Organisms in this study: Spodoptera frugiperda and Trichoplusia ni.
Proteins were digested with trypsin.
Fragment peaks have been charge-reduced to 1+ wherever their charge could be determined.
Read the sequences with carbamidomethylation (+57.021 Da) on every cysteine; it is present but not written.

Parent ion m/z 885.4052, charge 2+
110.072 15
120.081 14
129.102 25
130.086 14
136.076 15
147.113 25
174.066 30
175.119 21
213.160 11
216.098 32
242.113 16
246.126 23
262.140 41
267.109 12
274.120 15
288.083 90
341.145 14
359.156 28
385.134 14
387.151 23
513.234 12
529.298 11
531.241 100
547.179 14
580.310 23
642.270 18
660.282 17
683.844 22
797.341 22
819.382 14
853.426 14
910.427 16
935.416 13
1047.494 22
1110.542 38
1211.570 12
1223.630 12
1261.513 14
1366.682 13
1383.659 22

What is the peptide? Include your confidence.
N(deam)GDVCISILHEPGDDK
Match probability: 0.95
Could also be: none found

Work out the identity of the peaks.
y5 = 531.241, b3 = 288.083, y2 = 262.140, y3-H2O = 359.156, y1 = 147.113, y1-H2O = 129.102, b4 = 387.151, internal-CI-CO = 246.126, y7 = 797.341, y12 = 1383.659, y6-H2O = 642.270, y6 = 660.282, y8 = 910.427, immonium H = 110.072, internal-CI = 274.120, b5 = 547.179, y15-NH3++ = 819.382, y1-NH3 = 130.086, internal-PGDD = 385.134, y11 = 1223.630, y5-H2O = 513.234, internal-HE = 267.109

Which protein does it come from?
E2 ubiquitin-conjugating enzyme (SFRICE_004398, A0A2H1VE70, Spodoptera frugiperda), residues 1174 to 1189 (shared; other genes: 3).

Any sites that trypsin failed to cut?
No missed cleavages.